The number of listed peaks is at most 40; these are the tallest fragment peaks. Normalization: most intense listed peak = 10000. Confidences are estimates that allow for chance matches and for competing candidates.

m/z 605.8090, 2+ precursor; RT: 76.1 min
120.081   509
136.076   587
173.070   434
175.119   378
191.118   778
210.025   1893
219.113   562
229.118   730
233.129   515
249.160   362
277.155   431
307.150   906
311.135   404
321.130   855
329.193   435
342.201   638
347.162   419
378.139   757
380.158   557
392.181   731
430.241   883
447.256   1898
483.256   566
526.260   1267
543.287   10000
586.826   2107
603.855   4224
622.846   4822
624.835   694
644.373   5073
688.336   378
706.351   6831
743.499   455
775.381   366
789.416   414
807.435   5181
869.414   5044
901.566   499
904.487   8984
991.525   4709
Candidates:
1) LDLYYPPSSR - 99%
Modifications: none; Error: +0.4 ppm; Bond coverage: 5 of 9; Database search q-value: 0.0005; Neutral mass: 1209.603 Da; Stretches of unproven order: L1-D2, P6-S9
Assigned peaks:
120.081   509 <none>
136.076   587 <immonium Y>
173.070   434 <none>
175.119   378 <y1>
191.118   778 <none>
210.025   1893 <none>
219.113   562 <none>
229.118   730 <b2>
233.129   515 <none>
249.160   362 <none>
277.155   431 <none>
307.150   906 <none>
311.135   404 <none>
321.130   855 <none>
329.193   435 <none>
342.201   638 <b3>
347.162   419 <none>
378.139   757 <none>
380.158   557 <none>
392.181   731 <int DLY>
430.241   883 <none>
447.256   1898 <none>
483.256   566 <none>
526.260   1267 <y5-NH3>
543.287   10000 <y5>
586.826   2107 <none>
603.855   4224 <none>
622.846   4822 <none>
624.835   694 <none>
644.373   5073 <none>
688.336   378 <y6-H2O>
706.351   6831 <y6>
743.499   455 <none>
775.381   366 <none>
789.416   414 <none>
807.435   5181 <none>
869.414   5044 <y7>
901.566   499 <none>
904.487   8984 <none>
991.525   4709 <none>
Likely co-fragmented peptide: AFSPYTITGPR (2+), giving b2 219.113, y3 329.193, y4 430.241, y6 644.373, y7 807.435, y8 904.487, y9 991.525

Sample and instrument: The sample originates from Chlamydomonas reinhardtii. Protease used: trypsin. Mass spectrometer used: Q Exactive HF.